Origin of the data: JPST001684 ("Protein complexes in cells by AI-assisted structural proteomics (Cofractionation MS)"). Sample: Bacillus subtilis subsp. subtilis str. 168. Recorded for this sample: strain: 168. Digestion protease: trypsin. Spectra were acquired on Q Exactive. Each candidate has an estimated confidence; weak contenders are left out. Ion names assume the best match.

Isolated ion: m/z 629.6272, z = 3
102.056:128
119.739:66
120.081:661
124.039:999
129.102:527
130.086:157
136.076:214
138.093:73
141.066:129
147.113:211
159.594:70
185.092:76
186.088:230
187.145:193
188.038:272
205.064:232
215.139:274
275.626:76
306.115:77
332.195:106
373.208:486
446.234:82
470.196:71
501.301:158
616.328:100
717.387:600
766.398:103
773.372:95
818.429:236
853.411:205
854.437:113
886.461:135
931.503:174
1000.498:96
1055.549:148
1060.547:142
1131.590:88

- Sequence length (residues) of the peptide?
  17 amino acid residues.

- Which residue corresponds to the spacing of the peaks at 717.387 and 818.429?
  They sit 101.042 apart, and that matches threonine (T) (residue mass 101.048).

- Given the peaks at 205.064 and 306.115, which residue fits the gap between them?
  The match is threonine (T): gap 101.051, residue mass 101.048.

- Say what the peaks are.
  y1 +K (147.113); y3 +PE (373.208); y4 +K (501.301); y5 +D (616.328); y6 +T (717.387); y7 +T (818.429); y8 +I (931.503); y9 +E (1060.547); y10 +A (1131.590); b2 +GM(ox) (205.064); b3 +T (306.115); y1-H2O (129.102); y1-NH3 (130.086); b2-CH4SO (141.066); internal IT-CO (187.145); internal IT (215.139); Imm-E (102.056); Imm-F (120.081)

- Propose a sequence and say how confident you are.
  {"GM(ox)TTSDFAEITTDKPEK": "99%"}

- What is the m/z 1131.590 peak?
  Ion y10 is the peak at m/z 1131.590: the last 10 residues (AEITTDKPEK), charge 1+.

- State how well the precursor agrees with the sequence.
  Computed m/z 629.6278, giving -0.9 ppm error.

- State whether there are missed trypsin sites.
  No missed sites.